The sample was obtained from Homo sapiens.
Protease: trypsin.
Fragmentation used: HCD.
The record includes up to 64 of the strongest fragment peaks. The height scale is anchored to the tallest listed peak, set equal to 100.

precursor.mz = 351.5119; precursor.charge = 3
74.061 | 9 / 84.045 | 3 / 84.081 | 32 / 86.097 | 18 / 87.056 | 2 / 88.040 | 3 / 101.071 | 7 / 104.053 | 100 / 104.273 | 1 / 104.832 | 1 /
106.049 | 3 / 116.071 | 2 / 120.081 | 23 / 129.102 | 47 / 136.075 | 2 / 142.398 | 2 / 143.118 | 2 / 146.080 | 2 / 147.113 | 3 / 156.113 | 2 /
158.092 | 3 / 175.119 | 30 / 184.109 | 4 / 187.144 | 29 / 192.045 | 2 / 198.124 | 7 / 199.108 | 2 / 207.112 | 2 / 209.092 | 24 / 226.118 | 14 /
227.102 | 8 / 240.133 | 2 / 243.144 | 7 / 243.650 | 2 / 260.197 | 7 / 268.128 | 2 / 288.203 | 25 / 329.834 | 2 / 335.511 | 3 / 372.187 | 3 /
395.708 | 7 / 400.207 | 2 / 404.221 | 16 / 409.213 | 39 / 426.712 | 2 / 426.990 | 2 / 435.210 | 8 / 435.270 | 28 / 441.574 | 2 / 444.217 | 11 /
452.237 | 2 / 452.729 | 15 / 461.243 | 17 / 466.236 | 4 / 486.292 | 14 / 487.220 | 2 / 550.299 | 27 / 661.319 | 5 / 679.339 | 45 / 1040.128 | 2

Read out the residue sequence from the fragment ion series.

The neutral mass is 1051.514 Da for the 3+ precursor at m/z 351.5119.

y series read C-terminus first; origin at water plus a proton (19.018):
y1 175.119: +156.101 = R
y2 288.203: +113.084 = L/I
y3 435.270: +147.067 = F
y4 550.299: +115.029 = D
y5 679.339: +129.040 = E
Step from the final y ion to the whole peptide (MH+): 373.18 = a stretch of undetermined residues

Combined: <373.18>EDFLR. These steps give only the mass of each gap. Read L as L or I.

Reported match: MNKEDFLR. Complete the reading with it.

Gap 373.18 -> MNK (373.178)
The peptide's calculated mass is 1051.512 Da.

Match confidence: very strong, 99%
Ions assigned: 104.053 [immonium M], 679.339 [y5], 84.081 [immonium K-NH3], 175.119 [y1], 435.270 [y3], 550.299 [y4], 288.203 [y2], 120.081 [immonium F], 86.097 [immonium L/I], 461.243 [y7++], 404.221 [y6++], 452.729 [y7-NH3++], 395.708 [y6-NH3++], 243.144 [int(NK)], 158.092 [y1-NH3], 84.045 [immonium E-H2O], 372.187 [int(NKE)], 88.040 [immonium D], 452.237 [y7-H2O++], 87.056 [immonium N]